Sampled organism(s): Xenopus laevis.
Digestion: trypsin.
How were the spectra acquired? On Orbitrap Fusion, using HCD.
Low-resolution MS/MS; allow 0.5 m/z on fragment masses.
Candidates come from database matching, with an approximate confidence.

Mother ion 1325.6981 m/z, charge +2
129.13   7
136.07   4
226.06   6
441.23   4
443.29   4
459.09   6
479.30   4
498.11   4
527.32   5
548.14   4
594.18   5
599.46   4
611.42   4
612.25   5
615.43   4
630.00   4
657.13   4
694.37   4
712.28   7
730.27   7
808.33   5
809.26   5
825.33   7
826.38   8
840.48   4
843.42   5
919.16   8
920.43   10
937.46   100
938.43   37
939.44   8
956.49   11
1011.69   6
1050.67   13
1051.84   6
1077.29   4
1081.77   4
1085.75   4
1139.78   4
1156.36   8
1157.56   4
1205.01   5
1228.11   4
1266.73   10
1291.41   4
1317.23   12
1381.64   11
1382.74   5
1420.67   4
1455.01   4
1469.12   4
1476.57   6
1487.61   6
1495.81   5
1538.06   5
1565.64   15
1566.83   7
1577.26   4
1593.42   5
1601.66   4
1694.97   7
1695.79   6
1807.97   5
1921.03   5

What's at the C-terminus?
The residue is lysine (K).

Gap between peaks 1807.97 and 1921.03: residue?
The gap amounts to 113.06; the matching residue is leucine or isoleucine (L/I) at residue mass 113.08.

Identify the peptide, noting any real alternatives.
EGNASGITLLEALDCIIPPQRPTNK
Match probability: 99%
Competing matches: none close

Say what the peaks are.
129.13 y(1)-H2O, 498.11 b(6)-H2O, 612.25 b(7)-NH3, 615.43 y(5), 712.28 b(8)-H2O, 730.27 b(8), 825.33 b(9)-H2O, 826.38 b(9)-NH3, 840.48 y(7), 843.42 b(9), 920.43 y(8)-NH3, 937.46 y(8), 938.43 y(8) M+1, 956.49 b(10), 1011.69 y(18)²⁺, 1050.67 y(9), 1051.84 y(9) M+1, 1156.36 b(12), 1157.56 b(12) M+1, 1266.73 y(11), 1381.64 y(12), 1382.74 y(12) M+1, 1487.61 b(15), 1565.64 y(14), 1566.83 y(14) M+1, 1694.97 y(15), 1807.97 y(16), 1921.03 y(17)

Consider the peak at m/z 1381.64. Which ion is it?
The annotation at m/z 1381.64 is y(12), which stands for the last 12 residues (DCIIPPQRPTNK), charge 1+.